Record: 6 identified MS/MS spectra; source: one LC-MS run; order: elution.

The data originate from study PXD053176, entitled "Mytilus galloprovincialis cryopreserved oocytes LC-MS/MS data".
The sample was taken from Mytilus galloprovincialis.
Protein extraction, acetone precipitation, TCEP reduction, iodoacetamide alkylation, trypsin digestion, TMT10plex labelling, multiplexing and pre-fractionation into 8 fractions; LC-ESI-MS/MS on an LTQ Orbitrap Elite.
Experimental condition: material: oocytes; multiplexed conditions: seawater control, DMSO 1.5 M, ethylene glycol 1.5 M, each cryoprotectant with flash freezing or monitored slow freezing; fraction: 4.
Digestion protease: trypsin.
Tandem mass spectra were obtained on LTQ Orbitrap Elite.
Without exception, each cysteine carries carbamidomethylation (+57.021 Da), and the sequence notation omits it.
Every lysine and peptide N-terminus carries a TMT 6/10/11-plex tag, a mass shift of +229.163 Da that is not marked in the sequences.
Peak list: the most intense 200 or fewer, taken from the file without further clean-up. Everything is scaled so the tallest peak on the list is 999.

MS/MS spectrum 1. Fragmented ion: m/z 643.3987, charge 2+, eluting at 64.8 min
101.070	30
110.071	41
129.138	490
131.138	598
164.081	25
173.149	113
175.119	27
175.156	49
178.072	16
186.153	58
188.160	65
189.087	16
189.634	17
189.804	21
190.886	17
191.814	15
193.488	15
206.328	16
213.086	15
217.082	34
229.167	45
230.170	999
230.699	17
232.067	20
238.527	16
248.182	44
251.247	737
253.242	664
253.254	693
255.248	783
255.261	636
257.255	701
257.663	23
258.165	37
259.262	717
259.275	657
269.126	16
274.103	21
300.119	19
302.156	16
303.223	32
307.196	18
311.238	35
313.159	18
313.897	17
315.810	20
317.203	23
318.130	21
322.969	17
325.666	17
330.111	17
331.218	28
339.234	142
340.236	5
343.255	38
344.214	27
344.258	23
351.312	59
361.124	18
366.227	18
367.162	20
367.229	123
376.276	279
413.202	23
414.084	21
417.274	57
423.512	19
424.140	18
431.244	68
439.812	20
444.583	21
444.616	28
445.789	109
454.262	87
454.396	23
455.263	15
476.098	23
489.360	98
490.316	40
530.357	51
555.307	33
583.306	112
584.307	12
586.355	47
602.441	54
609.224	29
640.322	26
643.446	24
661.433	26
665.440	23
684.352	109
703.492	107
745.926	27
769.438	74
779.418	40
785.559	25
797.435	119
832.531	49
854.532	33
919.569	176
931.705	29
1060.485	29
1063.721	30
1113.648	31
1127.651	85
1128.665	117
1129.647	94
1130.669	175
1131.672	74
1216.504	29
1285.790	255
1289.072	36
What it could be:
* HSETLLK (confidence 90%)
Peak annotations: 376.276: y1+ +K | 489.360: y2+ +L | 602.441: y3+ +L | 703.492: y4+ +T | 832.531: y5+ +E | 919.569: y6+ +S | 367.229: b1+ +H | 454.262: b2+ +S | 583.306: b3+ +E | 684.352: b4+ +T | 797.435: b5+ +L | 779.418: b5-H2O+ | 339.234: a1+ | 555.307: a3+ | 769.438: a5+ | 1285.790: p+ | 110.071: immonium H | 230.170: whole tag | 129.138: reporter | 131.138: reporter | 340.236: a1+ isotope | 455.263: b2+ isotope | 584.307: b3+ isotope

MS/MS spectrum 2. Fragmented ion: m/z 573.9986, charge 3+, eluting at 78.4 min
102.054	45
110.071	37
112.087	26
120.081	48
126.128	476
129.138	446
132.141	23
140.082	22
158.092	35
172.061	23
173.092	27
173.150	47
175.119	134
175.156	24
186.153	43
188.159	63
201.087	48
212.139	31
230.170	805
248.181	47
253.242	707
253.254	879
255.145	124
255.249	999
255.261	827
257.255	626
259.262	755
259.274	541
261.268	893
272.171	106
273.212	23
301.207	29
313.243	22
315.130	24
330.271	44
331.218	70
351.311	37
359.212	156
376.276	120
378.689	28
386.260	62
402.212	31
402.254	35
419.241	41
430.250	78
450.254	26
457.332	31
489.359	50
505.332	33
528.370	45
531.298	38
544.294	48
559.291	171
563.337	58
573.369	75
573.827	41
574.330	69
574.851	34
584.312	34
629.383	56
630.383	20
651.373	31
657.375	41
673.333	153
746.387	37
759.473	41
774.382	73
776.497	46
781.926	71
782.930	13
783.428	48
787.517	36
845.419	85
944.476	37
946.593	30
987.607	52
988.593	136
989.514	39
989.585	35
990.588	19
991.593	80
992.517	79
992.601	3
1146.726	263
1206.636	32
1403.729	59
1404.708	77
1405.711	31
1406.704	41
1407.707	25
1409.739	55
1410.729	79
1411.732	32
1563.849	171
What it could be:
* EAENTAVKFPR (confidence 90%)
Peak annotations: 175.119: y1+ +R | 272.171: y2+ +P | 419.241: y3+ +F | 776.497: y4+ +K | 946.593: y6+ +AV | 359.212: b1+ +E | 430.250: b2+ +A | 559.291: b3+ +E | 673.333: b4+ +N | 774.382: b5+ +T | 845.419: b6+ +A | 651.373: b8++ +VK | 158.092: y1-NH3+ | 255.145: y2-NH3+ | 402.212: y3-NH3+ | 759.473: y4-NH3+ | 331.218: a1+ | 402.254: a2+ | 531.298: a3+ | 746.387: a5+ | 102.054: immonium E | 112.087: immonium R-NH3 | 120.081: immonium F | 230.170: whole tag | 126.128: reporter | 129.138: reporter

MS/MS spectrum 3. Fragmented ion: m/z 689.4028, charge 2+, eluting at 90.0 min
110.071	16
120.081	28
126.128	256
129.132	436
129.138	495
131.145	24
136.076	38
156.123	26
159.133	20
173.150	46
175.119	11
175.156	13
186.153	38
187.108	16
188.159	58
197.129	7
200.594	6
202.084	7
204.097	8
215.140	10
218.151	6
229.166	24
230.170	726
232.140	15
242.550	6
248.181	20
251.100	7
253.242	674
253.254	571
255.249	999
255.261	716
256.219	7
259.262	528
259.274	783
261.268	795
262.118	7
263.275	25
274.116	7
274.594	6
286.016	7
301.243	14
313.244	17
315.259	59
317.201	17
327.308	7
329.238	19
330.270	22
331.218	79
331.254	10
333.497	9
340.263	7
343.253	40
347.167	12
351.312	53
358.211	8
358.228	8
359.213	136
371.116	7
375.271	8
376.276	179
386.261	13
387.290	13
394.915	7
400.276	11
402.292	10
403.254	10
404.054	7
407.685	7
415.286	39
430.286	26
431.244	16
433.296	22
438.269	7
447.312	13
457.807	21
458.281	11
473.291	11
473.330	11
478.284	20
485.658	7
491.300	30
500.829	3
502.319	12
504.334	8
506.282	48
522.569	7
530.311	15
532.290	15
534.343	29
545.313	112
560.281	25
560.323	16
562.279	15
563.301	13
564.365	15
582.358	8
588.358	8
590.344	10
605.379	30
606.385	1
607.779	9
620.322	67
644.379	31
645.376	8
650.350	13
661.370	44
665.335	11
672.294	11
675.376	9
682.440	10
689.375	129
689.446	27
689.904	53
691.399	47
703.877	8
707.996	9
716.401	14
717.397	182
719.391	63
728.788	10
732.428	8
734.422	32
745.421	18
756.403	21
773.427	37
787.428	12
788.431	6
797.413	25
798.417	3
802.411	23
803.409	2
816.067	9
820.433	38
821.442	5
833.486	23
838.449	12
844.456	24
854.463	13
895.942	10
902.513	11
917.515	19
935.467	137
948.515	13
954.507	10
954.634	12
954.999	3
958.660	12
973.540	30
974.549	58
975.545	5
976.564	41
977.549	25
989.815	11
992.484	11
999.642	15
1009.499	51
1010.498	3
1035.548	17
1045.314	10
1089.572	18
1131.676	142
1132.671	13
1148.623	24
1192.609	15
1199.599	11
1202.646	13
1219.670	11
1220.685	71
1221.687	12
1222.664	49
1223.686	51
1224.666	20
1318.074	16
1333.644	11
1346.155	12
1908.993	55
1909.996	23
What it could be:
* LSDVEATGK (confidence 90%)
Peak annotations: 376.276: y1+ +K | 433.296: y2+ +G | 534.343: y3+ +T | 605.379: y4+ +A | 734.422: y5+ +E | 833.486: y6+ +V | 948.515: y7+ +D | 1035.548: y8+ +S | 343.253: b1+ +L | 430.286: b2+ +S | 545.313: b3+ +D | 644.379: b4+ +V | 773.427: b5+ +E | 844.456: b6+ +A | 415.286: y2-H2O+ | 588.358: y4-NH3+ | 717.397: y5-NH3+ | 315.259: a1+ | 402.292: a2+ | 230.170: whole tag | 126.128: reporter | 129.132: reporter | 129.138: reporter | 131.145: reporter | 606.385: y4+ isotope

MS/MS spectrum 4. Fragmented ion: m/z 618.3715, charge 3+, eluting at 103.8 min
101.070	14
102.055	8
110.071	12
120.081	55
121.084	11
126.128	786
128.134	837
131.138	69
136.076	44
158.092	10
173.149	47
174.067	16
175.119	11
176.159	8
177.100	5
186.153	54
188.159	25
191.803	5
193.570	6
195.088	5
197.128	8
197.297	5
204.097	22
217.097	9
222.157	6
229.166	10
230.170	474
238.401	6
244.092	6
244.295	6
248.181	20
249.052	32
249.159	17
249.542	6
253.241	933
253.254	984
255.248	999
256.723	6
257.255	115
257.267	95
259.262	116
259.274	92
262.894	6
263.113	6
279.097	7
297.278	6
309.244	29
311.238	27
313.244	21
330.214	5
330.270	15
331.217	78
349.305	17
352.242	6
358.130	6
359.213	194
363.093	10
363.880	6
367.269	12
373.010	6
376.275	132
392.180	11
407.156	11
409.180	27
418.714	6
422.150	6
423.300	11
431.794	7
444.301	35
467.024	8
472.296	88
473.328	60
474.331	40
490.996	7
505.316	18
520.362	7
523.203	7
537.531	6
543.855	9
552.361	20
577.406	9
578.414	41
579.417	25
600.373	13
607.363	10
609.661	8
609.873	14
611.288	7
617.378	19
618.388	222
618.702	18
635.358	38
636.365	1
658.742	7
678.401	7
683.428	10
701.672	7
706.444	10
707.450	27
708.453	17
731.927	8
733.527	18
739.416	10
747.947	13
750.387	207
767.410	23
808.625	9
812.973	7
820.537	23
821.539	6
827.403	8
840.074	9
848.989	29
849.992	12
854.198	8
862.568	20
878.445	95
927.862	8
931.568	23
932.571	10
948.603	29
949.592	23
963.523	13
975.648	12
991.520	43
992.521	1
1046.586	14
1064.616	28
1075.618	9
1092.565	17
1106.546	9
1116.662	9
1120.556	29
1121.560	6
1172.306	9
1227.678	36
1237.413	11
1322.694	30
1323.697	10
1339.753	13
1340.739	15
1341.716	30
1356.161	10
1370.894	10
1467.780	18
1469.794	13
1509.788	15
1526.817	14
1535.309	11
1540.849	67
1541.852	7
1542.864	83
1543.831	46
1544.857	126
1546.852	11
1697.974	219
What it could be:
* EYLDQLEKK (confidence 90%)
Peak annotations: 376.275: y1+ +K | 733.527: y2+ +K | 367.269: y2++ | 862.568: y3+ +E | 431.794: y3++ | 975.648: y4+ +L | 552.361: y5++ +Q | 609.873: y6++ +D | 747.947: y8++ +YL | 359.213: b1+ +E | 635.358: b3+ +YL | 750.387: b4+ +D | 878.445: b5+ +Q | 991.520: b6+ +L | 1120.556: b7+ +E | 739.416: b8++ +K | 543.855: y5-NH3++ | 331.217: a1+ | 607.363: a3+ | 1092.565: a7+ | 101.070: immonium Q | 102.055: immonium E | 136.076: immonium Y | 230.170: whole tag | 126.128: reporter | 128.134: reporter | 131.138: reporter | 636.365: b3+ isotope | 992.521: b6+ isotope | 1121.560: b7+ isotope

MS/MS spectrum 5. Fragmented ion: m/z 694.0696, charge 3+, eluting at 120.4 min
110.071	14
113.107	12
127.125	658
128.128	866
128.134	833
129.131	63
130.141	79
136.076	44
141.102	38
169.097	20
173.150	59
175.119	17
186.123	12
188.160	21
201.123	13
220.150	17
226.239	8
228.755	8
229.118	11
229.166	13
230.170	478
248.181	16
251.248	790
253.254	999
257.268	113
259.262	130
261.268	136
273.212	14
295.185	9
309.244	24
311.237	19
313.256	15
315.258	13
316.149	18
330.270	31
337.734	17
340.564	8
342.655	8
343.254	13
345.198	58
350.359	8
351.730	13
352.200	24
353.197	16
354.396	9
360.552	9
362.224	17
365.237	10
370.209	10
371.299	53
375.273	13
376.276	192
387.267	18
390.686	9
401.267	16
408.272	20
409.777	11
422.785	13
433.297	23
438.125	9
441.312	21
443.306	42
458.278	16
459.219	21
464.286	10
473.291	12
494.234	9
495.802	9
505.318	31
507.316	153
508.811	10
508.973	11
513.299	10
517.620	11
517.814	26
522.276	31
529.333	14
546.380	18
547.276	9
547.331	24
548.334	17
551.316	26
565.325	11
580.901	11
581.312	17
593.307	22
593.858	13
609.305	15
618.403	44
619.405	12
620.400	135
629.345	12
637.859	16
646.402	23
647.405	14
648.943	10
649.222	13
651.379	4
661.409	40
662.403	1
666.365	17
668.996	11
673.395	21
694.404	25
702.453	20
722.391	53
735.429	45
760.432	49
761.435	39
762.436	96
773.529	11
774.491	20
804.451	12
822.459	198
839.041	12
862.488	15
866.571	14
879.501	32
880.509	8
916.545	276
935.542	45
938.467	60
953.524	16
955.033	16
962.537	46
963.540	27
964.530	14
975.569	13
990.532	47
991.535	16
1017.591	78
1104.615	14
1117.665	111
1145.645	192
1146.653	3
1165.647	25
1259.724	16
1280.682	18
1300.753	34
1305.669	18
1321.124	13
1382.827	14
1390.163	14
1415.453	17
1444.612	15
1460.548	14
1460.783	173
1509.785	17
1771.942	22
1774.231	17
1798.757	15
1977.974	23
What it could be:
* DKVDTQISDLMK (confidence 99%)
Peak annotations: 376.276: y1+ +K | 507.316: y2+ +M | 620.400: y3+ +L | 735.429: y4+ +D | 822.459: y5+ +S | 935.542: y6+ +I | 345.198: b1+ +D | 702.453: b2+ +K | 351.730: b2++ | 401.267: b3++ +V | 916.545: b4+ +D | 1017.591: b5+ +T | 1145.645: b6+ +Q | 673.395: b8++ +IS | 1460.783: b9+ +D | 804.451: y5-H2O+ | 722.391: b9-NH3++ | 773.529: a3+ | 1117.665: a6+ | 316.149: int VDT | 230.170: whole tag | 127.125: reporter | 128.128: reporter | 128.134: reporter | 129.131: reporter | 130.141: reporter | 1146.653: b6+ isotope

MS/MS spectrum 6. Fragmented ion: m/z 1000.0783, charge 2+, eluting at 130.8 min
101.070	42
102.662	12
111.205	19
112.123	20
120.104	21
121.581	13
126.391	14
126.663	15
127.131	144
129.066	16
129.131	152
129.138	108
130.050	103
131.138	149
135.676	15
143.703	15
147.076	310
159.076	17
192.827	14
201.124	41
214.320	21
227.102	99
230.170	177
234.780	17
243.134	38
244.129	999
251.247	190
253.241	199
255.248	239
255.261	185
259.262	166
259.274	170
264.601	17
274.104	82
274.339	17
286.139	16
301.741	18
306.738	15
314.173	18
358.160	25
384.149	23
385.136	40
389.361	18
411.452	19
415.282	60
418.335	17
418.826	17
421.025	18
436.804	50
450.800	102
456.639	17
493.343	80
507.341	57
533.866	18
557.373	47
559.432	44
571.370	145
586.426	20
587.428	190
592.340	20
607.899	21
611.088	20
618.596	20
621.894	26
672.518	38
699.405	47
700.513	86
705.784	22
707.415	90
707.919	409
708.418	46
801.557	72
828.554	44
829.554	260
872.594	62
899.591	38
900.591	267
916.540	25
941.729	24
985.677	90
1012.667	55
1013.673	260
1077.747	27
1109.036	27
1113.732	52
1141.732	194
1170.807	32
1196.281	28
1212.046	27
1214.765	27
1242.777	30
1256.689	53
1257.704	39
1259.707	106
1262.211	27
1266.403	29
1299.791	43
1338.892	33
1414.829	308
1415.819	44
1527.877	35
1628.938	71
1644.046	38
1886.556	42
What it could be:
* KLEALQTGDLEVPQ (confidence 99%)
Peak annotations: 147.076: y1+ +Q | 244.129: y2+ +P | 587.428: b1+ +K | 700.513: b2+ +L | 829.554: b3+ +E | 900.591: b4+ +A | 1013.673: b5+ +L | 1141.732: b6+ +Q | 1242.777: b7+ +T | 621.894: b7++ | 1414.829: b9+ +GD | 707.919: b9++ | 129.066: y1-H2O+ | 227.102: y2-NH3+ | 699.405: b9-NH3++ | 559.432: a1+ | 672.518: a2+ | 801.557: a3+ | 872.594: a4+ | 985.677: a5+ | 1113.732: a6+ | 159.076: int TG | 243.134: int LE | 274.104: int TGD | 286.139: int GDL | 314.173: int LEA | 358.160: int DLE | 101.070: immonium Q | 230.170: whole tag | 127.131: reporter | 129.131: reporter | 129.138: reporter | 131.138: reporter | 708.418: b9++ isotope